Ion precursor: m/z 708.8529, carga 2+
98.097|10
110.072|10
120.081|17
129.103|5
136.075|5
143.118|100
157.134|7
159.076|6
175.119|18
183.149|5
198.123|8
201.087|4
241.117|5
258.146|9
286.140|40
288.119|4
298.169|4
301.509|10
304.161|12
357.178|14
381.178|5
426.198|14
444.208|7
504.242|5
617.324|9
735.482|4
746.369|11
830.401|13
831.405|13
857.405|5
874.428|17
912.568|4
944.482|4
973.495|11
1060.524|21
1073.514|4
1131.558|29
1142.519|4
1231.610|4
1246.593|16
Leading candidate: (+57.02)-IDASVQELAEER - strong
Modified residues: carbamidomethylation on the N-terminus; Elemental formula: C58H97N17O24; Monoisotopic mass: 1415.6892 Da; Mass error: +1.4 ppm; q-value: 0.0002; Protein match: Malate dehydrogenase (mdh, A0ABY6IAB7); Location: 309-320; Species: Streptomyces peucetius
Fragment assignments: 175.12 [y1+]; 304.16 [y2+]; 504.24 [y4+]; 617.32 [y5+]; 746.37 [y6+]; 874.43 [y7+]; 973.50 [y8+]; 1060.52 [y9+]; 1131.56 [y10+]; 1246.59 [y11+]; 286.14 [b2+]; 357.18 [b3+]; 444.21 [b4+]; 857.41 [y7-NH3+]; 426.20 [b4-H2O+]; 143.12 [a1+]; 258.15 [a2+]; 159.08 [int. AS]; 201.09 [int. AE]

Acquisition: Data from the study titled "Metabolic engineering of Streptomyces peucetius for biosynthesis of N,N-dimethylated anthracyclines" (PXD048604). The sample comes from Streptomyces peucetius subsp. caesius. The proteins underwent trypsin digestion. Acquired on Q Exactive HF with HCD.